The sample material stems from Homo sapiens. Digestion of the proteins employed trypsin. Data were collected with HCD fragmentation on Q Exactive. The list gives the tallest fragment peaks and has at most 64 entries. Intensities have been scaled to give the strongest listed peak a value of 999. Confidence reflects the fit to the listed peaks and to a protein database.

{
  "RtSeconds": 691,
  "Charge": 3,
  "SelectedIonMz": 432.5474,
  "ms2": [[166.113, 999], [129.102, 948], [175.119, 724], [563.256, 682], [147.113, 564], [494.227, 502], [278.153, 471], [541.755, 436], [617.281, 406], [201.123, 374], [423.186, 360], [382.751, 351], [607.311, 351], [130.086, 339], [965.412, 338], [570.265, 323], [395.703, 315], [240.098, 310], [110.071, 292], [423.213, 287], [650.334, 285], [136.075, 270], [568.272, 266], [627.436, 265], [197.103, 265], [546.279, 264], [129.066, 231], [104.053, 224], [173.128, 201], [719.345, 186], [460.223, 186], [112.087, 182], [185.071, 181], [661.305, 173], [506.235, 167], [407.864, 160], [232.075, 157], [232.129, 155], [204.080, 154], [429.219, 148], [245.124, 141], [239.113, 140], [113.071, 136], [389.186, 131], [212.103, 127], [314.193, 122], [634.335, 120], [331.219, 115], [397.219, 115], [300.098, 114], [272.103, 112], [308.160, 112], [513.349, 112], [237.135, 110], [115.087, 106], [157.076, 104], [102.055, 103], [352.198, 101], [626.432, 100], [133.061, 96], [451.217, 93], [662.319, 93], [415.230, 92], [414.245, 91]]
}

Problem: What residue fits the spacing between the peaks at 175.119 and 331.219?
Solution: gap=156.100; residue=arginine (R); residue mass=156.101

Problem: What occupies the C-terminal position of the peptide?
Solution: Arginine, R.

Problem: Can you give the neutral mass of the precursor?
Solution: Neutral mass: 1294.620 Da; formula: (m/z − 1.00728) × 3.

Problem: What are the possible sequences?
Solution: GRYEGVGMDRR (99%)

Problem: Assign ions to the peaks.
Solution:
m/z 102.055: Imm-E
m/z 104.053: Imm-M
m/z 112.087: Imm-R-NH3
m/z 136.075: Imm-Y
m/z 166.113: y2++
m/z 175.119: y1
m/z 197.103: b2-NH3
m/z 314.193: y2-NH3
m/z 331.219: y2
m/z 395.703: y7++
m/z 429.219: y3-NH3
m/z 451.217: y8-H2O++
m/z 460.223: y8++
m/z 506.235: b4
m/z 541.755: y9++
m/z 563.256: b5
m/z 617.281: y5-NH3
m/z 662.319: b6
m/z 719.345: b7
m/z 965.412: b9

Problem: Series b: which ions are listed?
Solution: b4, b5, b6, b7 and b9.

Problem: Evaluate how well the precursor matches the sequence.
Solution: m/z (calc) = 432.5473; error = +0.2 ppm.